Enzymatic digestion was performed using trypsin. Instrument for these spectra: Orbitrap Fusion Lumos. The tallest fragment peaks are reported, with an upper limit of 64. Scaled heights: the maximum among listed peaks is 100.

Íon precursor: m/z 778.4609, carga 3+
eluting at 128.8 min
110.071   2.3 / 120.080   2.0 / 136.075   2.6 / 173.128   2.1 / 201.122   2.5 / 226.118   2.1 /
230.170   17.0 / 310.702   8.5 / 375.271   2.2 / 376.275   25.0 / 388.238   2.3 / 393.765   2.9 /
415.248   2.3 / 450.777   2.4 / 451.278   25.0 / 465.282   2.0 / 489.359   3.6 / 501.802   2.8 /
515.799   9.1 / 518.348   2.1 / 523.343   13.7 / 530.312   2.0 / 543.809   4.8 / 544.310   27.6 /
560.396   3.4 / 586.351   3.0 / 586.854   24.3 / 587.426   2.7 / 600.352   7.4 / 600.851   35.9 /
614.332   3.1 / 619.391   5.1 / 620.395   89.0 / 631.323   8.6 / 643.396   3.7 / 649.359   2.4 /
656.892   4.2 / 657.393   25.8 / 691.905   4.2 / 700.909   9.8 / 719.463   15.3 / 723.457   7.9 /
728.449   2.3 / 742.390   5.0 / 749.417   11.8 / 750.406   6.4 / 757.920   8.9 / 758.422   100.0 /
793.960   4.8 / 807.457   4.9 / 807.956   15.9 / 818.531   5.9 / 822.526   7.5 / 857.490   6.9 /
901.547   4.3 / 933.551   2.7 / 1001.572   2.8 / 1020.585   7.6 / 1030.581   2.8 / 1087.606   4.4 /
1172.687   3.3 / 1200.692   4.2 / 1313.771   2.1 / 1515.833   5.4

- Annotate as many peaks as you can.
  376.275 is y1 +K[+229.1629], 523.343 is y2 +F, 620.395 is y3 +P, 310.702 is y3^2+, 719.463 is y4 +V, 818.531 is y5 +V, 933.551 is y6 +D, 1020.585 is y7 +S, 587.426 is b1 +[+229.1629]-K[+229.1629], 393.765 is b3^2+ +AQ, 901.547 is b4 +D, 451.278 is b4^2+, 1030.581 is b5 +E, 515.799 is b5^2+, 1087.606 is b6 +G, 544.310 is b6^2+, 1200.692 is b7 +L, 600.851 is b7^2+, 1313.771 is b8 +L, 657.393 is b8^2+, 700.909 is b9^2+ +S, 1515.833 is b10 +D, 758.422 is b10^2+, 807.956 is b11^2+ +V, 857.490 is b12^2+ +V, 691.905 is b9-H2O^2+, 749.417 is b10-H2O^2+, 173.128 is int(LS-CO), 201.122 is int(LS), 120.080 is F immonium, 230.170 is tag ion

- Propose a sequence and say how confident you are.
  * [+229.1629]-K[+229.1629]AQDEGLLSDVVPFK[+229.1629]	confident, 99%

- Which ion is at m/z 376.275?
  Peak m/z 376.275 -> y1: the last residue (K), charge 1+.

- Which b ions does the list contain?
  b1, b3, b4, b5, b6, b7, b8, b9, b10, b11 and b12.

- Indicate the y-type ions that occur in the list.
  y1, y2, y3, y4, y5, y6 and y7.

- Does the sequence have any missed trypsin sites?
  The sequence shows 1: after K1.